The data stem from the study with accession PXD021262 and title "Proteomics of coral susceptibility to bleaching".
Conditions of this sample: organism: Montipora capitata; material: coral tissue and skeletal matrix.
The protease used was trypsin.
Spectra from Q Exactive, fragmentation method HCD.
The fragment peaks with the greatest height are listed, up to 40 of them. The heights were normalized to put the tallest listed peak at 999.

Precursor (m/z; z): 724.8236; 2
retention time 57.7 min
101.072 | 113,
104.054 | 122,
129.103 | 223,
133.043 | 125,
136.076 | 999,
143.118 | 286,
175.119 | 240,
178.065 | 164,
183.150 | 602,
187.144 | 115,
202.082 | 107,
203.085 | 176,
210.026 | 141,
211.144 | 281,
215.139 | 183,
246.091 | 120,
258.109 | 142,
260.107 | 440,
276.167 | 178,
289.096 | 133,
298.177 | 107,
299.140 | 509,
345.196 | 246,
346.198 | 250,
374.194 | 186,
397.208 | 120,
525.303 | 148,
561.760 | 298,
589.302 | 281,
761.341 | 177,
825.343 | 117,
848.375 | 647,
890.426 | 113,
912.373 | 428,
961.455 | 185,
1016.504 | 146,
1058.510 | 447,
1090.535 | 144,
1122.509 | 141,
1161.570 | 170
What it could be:
#1 YYPLSGM(ox)SEETR	more likely than not, 80%
Observed mass: 1447.633 Da
Fragment ions:
y(1) +R	175.12
y(2) +T	276.17
y(7)	825.34
y(8) +S	912.37
y(10) +PL	1122.51
y(10)^2	561.76
y(7)-64	761.34
y(8)-64	848.38
y(9)-64	961.46
y(10)-64	1058.51
a(2)	299.14
int PLS	298.18
imm. M	104.05
imm. Y	136.08